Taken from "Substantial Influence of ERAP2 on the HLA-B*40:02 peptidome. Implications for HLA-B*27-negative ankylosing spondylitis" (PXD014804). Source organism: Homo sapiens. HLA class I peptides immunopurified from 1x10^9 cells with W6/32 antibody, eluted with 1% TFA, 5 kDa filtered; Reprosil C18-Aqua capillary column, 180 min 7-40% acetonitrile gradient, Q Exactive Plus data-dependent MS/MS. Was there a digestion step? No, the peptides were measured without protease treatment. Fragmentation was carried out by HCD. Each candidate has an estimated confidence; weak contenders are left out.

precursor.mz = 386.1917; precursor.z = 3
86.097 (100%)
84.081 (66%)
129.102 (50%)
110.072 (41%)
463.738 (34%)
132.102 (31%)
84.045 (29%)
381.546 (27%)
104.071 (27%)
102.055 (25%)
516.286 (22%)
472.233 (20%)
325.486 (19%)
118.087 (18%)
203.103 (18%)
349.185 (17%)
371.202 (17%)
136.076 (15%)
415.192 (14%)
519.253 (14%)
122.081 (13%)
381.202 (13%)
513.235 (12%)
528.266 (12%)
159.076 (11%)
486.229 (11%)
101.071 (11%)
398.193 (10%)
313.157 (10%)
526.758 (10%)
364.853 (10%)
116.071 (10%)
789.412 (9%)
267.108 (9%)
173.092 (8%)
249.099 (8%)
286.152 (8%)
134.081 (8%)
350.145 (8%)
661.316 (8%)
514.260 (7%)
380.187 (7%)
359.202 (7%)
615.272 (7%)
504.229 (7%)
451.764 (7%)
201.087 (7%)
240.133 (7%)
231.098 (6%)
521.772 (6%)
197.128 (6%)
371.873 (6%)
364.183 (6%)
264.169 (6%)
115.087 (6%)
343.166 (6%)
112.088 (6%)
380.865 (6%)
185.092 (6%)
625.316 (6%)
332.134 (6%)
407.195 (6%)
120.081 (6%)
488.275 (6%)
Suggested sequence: TEHKDREEL, 0.99
Mods: none; Bonds covered: 4 of 8; Taxon: Homo sapiens; Precursor neutral mass: 1155.553 Da
Ions assigned:
86.097 (100%) = imm(L/I)
84.081 (66%) = imm(K-NH3)
129.102 (50%) = ?
110.072 (41%) = imm(H)
463.738 (34%) = y7^2
132.102 (31%) = y1
84.045 (29%) = imm(E-H2O)
381.546 (27%) = ?
104.071 (27%) = ?
102.055 (25%) = imm(E)
516.286 (22%) = ?
472.233 (20%) = ?
325.486 (19%) = ?
118.087 (18%) = ?
203.103 (18%) = a2
349.185 (17%) = ?
371.202 (17%) = ?
136.076 (15%) = ?
415.192 (14%) = int. REE
519.253 (14%) = y8-H2O^2
122.081 (13%) = ?
381.202 (13%) = ?
513.235 (12%) = b8^2
528.266 (12%) = ?
159.076 (11%) = ?
486.229 (11%) = ?
101.071 (11%) = ?
398.193 (10%) = ?
313.157 (10%) = ?
526.758 (10%) = ?
364.853 (10%) = ?
116.071 (10%) = ?
789.412 (9%) = y6
267.108 (9%) = ?
173.092 (8%) = ?
249.099 (8%) = ?
286.152 (8%) = ?
134.081 (8%) = ?
350.145 (8%) = b3-H2O
661.316 (8%) = y5
514.260 (7%) = ?
380.187 (7%) = p-H2O^3
359.202 (7%) = ?
615.272 (7%) = ?
504.229 (7%) = b8-H2O^2
451.764 (7%) = ?
201.087 (7%) = ?
240.133 (7%) = ?
231.098 (6%) = b2
521.772 (6%) = ?
197.128 (6%) = ?
371.873 (6%) = ?
364.183 (6%) = ?
264.169 (6%) = ?
115.087 (6%) = ?
343.166 (6%) = ?
112.088 (6%) = imm(R-NH3)
380.865 (6%) = ?
185.092 (6%) = ?
625.316 (6%) = ?
332.134 (6%) = ?
407.195 (6%) = ?
120.081 (6%) = ?
488.275 (6%) = ?